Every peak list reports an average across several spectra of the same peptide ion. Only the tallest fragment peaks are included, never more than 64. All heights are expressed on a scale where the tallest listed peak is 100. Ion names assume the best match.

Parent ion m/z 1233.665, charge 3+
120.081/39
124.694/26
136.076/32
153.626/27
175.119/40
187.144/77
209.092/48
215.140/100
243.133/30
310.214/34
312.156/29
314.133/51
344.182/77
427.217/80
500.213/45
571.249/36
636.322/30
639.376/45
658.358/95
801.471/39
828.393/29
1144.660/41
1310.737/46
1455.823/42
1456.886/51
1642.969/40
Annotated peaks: {"y7": 801.471, "y10 +FPV": 1144.660, "y13 +PTL": 1455.823, "b2 +TL": 215.140, "b3 +E": 344.182, "b6-H2O": 639.376, "a2": 187.144, "immonium F": 120.081}
Likeliest peptide: TLEVTLEQPVPWFTTMLAWPTLFPVPHHVIAK - 0.60

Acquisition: Sample: Escherichia coli. Fragmented using HCD.